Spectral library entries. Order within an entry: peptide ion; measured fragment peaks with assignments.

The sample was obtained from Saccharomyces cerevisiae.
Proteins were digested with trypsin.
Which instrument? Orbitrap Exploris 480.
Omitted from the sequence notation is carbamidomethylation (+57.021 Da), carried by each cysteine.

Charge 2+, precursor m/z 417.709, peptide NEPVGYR
  [175.119, 100] y1
  [591.325, 68] y5
  [216.098, 24] a2
  [395.204, 23] y3
  [494.271, 17] y4
  [296.167, 17] y5^2+
  [212.887, 13]
  [169.134, 11] int. PV-CO
  [199.071, 11]
  [158.092, 11] y1-NH3
  [226.082, 10] b2-H2O
  [102.055, 10] imm E
  [400.219, 8]
  [215.139, 7]
  [302.364, 7]
  [287.136, 7]
  [181.061, 7]
  [185.056, 6]
  [244.092, 6] b2
  [157.061, 6]
  [243.133, 6]
  [175.102, 6]
  [399.235, 5]
  [574.307, 5]
  [288.205, 5]
  [382.208, 5]
  [110.072, 4]
  [171.077, 4]
  [120.080, 4]
  [660.365, 4]
  [197.129, 4] int. PV
  [114.661, 4]
  [199.090, 4]
  [307.894, 3]
  [105.149, 3]
  [136.077, 3] imm Y
  [339.918, 3]
  [304.130, 3]
  [320.790, 3]
  [129.103, 3]
  [241.396, 3]
Conf.: probable, 95%